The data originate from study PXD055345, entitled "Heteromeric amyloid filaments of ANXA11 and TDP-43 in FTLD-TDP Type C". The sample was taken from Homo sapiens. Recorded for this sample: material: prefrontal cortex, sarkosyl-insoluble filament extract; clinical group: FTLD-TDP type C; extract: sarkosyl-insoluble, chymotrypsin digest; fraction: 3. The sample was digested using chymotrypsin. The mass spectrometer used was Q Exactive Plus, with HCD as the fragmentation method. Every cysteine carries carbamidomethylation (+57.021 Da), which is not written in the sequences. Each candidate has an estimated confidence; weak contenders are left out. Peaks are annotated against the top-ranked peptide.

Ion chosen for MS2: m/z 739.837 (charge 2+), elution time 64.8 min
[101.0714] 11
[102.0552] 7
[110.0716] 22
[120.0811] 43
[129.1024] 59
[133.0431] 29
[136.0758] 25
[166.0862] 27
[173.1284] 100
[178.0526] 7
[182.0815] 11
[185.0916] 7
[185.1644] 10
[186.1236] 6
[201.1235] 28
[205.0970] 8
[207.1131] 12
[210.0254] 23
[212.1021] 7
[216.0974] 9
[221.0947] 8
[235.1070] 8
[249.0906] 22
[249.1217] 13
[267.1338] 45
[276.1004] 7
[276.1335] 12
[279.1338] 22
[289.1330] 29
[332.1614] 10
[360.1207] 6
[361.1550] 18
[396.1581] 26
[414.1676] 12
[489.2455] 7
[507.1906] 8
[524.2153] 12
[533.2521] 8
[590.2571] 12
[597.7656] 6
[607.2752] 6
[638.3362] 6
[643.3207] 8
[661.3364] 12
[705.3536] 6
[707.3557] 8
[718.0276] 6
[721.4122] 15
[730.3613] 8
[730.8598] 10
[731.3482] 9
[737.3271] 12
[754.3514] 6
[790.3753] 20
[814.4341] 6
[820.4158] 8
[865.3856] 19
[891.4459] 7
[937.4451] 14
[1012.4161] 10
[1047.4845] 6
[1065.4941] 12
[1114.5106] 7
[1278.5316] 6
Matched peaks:
166.0862  y1
267.1338  y2
414.1676  y3
1278.5316  y10
201.1235  b2
361.1550  b3
489.2455  b4
661.3364  b6
790.3753  b7
937.4451  b8
1065.4941  b9
533.2521  b9++
249.1217  y2-H2O
396.1581  y3-H2O
524.2153  y4-H2O
643.3207  b6-H2O
1047.4845  b9-H2O
597.7656  b10-H2O++
173.1284  a2
221.0947  internal M(+15.99)T-CO
249.0906  internal M(+15.99)T
276.1004  internal QM(+15.99)
276.1335  internal FQ
289.1330  internal CK
101.0714  immonium Q
102.0552  immonium E
120.0811  immonium F
133.0431  immonium C(cam)
Leading candidate: SICKTAEFQM(+15.99)TF
Certainty: secure
Theoretical neutral mass: 1477.6581 Da
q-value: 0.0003
Protein match: Myelin proteolipid protein (PLP1, P60201)
Location: 226-237
Measured neutral mass: 1477.659 Da
Order not shown by the fragments: S1-I2, T5-A6